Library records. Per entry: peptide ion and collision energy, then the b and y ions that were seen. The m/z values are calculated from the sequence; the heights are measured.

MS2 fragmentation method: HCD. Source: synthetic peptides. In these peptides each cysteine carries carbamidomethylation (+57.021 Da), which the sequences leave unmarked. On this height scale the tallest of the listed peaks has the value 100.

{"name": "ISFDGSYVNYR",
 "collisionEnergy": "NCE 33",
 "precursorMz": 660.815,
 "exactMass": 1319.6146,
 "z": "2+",
 "msms": [[175.119,8,"y_1"],[201.123,26,"b_2"],[338.182,7,"y_2"],[452.225,19,"y_3"],[463.219,3,"b_4"],[551.294,25,"y_4"],[714.357,34,"y_5"],[801.389,20,"y_6"],[858.410,100,"y_7"],[973.437,76,"y_8"],[1120.506,37,"y_9"],[1207.538,38,"y_10"]]}

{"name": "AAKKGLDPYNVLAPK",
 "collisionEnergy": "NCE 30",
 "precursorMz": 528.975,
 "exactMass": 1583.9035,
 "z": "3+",
 "msms": [[143.081,16,"b_2"],[147.113,9,"y_1"],[200.139,7,"b_4(2+)"],[244.166,100,"y_2"],[285.192,4,"b_6(2+)"],[315.203,34,"y_3"],[342.706,84,"b_7(2+)"],[391.232,14,"b_8(2+)"],[402.734,3,"y_7(2+)"],[428.287,37,"y_4"],[451.261,73,"y_8(2+)"],[472.764,32,"b_9(2+)"],[508.774,6,"y_9(2+)"],[527.355,28,"y_5"],[529.785,53,"b_10(2+)"],[565.316,17,"y_10(2+)"],[569.377,20,"b_6"],[579.319,29,"b_11(2+)"],[635.861,10,"b_12(2+)"],[641.398,71,"y_6"],[657.874,8,"y_12(2+)"],[671.380,9,"b_13(2+)"],[684.404,51,"b_7"],[721.922,17,"y_13(2+)"],[757.440,7,"y_14(2+)"],[804.461,25,"y_7"],[901.514,45,"y_8"],[944.520,8,"b_9"]]}

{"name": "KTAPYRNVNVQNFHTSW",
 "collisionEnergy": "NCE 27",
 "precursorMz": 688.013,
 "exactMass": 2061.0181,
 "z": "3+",
 "msms": [[205.097,57,"y_1"],[230.150,17,"b_2"],[292.129,27,"y_2"],[301.187,13,"b_3"],[393.177,13,"y_3"],[465.761,7,"b_8(2+)"],[509.741,3,"y_8(2+)"],[522.783,13,"b_9(2+)"],[530.236,23,"y_4"],[572.317,20,"b_10(2+)"],[636.346,10,"b_11(2+)"],[677.304,10,"y_5"],[693.368,17,"b_12(2+)"],[766.902,27,"b_13(2+)"],[791.347,10,"y_6"],[835.432,30,"b_14(2+)"],[881.426,83,"y_14(2+)"],[885.955,17,"b_15(2+)"],[916.945,90,"y_15(2+)"],[919.406,13,"y_7"],[929.471,7,"b_16(2+)"],[967.469,100,"y_16(2+)"],[1018.474,7,"y_8"],[1044.558,3,"b_9"],[1132.517,7,"y_9"]]}

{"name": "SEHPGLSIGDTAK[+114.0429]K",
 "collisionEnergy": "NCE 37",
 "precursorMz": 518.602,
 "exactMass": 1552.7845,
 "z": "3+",
 "msms": [[147.113,11,"y_1"],[217.082,8,"b_2"],[281.171,2,"y_4(2+)"],[338.685,3,"y_5(2+)"],[354.141,100,"b_3"],[354.669,9,"b_7(2+)"],[389.251,46,"y_2"],[451.194,2,"b_4"],[460.288,21,"y_3"],[508.215,20,"b_5"],[561.336,26,"y_4"],[621.299,45,"b_6"],[676.362,65,"y_5"],[708.331,86,"b_7"],[733.384,54,"y_6"],[846.468,3,"y_7"],[878.437,5,"b_9"],[933.500,3,"y_8"],[993.464,4,"b_10"]]}

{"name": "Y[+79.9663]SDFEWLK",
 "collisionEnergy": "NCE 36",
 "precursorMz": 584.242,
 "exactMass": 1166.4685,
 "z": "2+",
 "msms": [[147.113,100,"y_1"],[260.197,70,"y_2"],[331.069,96,"b_2"],[446.096,12,"b_3"],[446.276,64,"y_3"],[575.319,33,"y_4"],[593.164,2,"b_4"],[722.387,44,"y_5"],[837.414,51,"y_6"],[924.446,42,"y_7"]]}

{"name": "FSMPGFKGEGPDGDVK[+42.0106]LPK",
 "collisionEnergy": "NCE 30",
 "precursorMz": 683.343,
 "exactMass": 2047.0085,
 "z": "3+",
 "msms": [[147.113,3,"y_1"],[235.108,22,"b_2"],[244.166,32,"y_2"],[357.250,6,"y_3"],[505.779,5,"y_9(2+)"],[527.355,4,"y_4"],[534.290,2,"y_10(2+)"],[626.424,6,"y_5"],[691.370,6,"y_13(2+)"],[741.451,2,"y_6"],[764.904,4,"y_14(2+)"],[793.415,11,"y_15(2+)"],[798.472,10,"y_7"],[841.941,100,"y_16(2+)"],[907.461,10,"y_17(2+)"],[913.499,4,"y_8"],[950.977,5,"y_18(2+)"],[1010.552,4,"y_9"],[1067.573,9,"y_10"],[1196.616,2,"y_11"],[1253.637,10,"y_12"]]}

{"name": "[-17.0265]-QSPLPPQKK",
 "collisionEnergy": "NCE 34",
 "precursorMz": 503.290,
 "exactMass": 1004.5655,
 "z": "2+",
 "msms": [[147.113,3,"y_1"],[199.071,1,"b_2"],[275.208,3,"y_2"],[296.124,45,"b_3"],[299.190,14,"y_5(2+)"],[403.266,2,"y_3"],[404.258,6,"y_7(2+)"],[409.208,6,"b_4"],[500.319,17,"y_4"],[597.372,100,"y_5"],[710.456,4,"y_6"],[807.509,1,"y_7"]]}

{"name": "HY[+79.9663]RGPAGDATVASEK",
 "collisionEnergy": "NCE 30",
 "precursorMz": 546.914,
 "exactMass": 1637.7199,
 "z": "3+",
 "msms": [[147.113,100,"y_1"],[276.155,25,"y_2"],[363.187,23,"y_3"],[381.658,28,"b_6(2+)"],[410.169,19,"b_7(2+)"],[434.225,21,"y_4"],[467.682,77,"b_8(2+)"],[503.201,25,"b_9(2+)"],[553.724,93,"b_10(2+)"],[603.259,54,"b_11(2+)"],[638.777,30,"b_12(2+)"],[751.338,61,"y_14(2+)"]]}

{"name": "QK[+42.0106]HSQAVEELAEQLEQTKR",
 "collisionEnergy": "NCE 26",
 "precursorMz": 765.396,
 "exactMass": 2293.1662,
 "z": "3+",
 "msms": [[175.119,25,"y_1"],[299.171,24,"b_2"],[303.214,5,"y_2"],[361.683,3,"b_6(2+)"],[387.727,4,"y_6(2+)"],[404.262,11,"y_3"],[411.217,4,"b_7(2+)"],[436.230,8,"b_3"],[451.756,9,"y_7(2+)"],[475.738,14,"b_8(2+)"],[516.278,18,"y_8(2+)"],[523.262,3,"b_4"],[532.320,19,"y_4"],[540.259,40,"b_9(2+)"],[551.796,20,"y_9(2+)"],[596.801,20,"b_10(2+)"],[608.338,16,"y_10(2+)"],[632.320,5,"b_11(2+)"],[651.321,4,"b_5"],[661.363,45,"y_5"],[672.859,10,"y_11(2+)"],[696.841,16,"b_12(2+)"],[722.358,14,"b_6"],[737.381,24,"y_12(2+)"],[774.447,44,"y_6"],[786.915,4,"y_13(2+)"],[821.426,18,"b_7"],[822.434,17,"y_14(2+)"],[886.463,13,"y_15(2+)"],[902.505,32,"y_7"],[929.979,51,"y_16(2+)"],[950.469,9,"b_8"],[998.508,100,"y_17(2+)"],[1031.548,49,"y_8"],[1079.512,11,"b_9"],[1102.585,51,"y_9"],[1192.596,5,"b_10"],[1215.669,13,"y_10"],[1344.712,4,"y_11"],[1392.675,3,"b_12"],[1473.754,9,"y_12"]]}